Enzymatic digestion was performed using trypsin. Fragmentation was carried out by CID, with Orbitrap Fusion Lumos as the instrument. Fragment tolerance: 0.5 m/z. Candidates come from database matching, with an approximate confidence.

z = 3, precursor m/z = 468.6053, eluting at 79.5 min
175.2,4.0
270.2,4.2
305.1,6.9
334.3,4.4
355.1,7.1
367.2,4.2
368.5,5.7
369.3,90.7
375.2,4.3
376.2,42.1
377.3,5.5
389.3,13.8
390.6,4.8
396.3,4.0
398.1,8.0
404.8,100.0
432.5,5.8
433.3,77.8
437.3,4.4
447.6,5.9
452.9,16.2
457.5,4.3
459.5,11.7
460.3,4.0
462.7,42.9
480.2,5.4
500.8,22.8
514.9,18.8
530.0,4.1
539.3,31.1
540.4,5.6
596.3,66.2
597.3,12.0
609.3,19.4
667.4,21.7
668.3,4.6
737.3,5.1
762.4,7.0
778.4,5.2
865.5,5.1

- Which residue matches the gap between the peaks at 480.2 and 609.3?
  A difference of 129.1 is observed; it matches glutamate (E), residue mass 129.0.

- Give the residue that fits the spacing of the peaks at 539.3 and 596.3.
  The gap comes to 57.0. The residue that fits is glycine (G), residue mass 57.0.

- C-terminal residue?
  Lysine (K)

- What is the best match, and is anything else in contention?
  (tmt)-HLEQAGYK(tmt)
Probability: 0.99

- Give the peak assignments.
  - 404.8: b(5) 2+
- 369.3: b(4) 2+
- 433.3: b(6) 2+
- 596.3: y(3)
- 376.2: y(1)
- 539.3: y(2)
- 667.4: y(4)
- 609.3: b(3)
- 514.9: b(7) 2+
- 389.3: y(5)-H2O 2+
- 597.3: y(3) 13C
- 398.1: y(5) 2+
- 305.1: b(3) 2+
- 540.4: y(2) 13C
- 377.3: y(1) 13C
- 480.2: b(2)
- 778.4: y(5)-NH3
- 865.5: b(6)
- 737.3: b(4)
- 668.3: y(4) 13C
- 334.3: y(4) 2+
- 367.2: b(1)
- 270.2: y(2) 2+

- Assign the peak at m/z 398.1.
  Ion: y(5) 2+. m/z: 398.1. Corresponds to the last 5 residues (QAGYK), charge 2+.

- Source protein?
  Phosphomannomutase (Pmm2, B5DF46), residues 191 to 198.

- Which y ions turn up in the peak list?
  y1, y2, y3, y4 and y5.

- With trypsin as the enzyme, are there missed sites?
  No, none.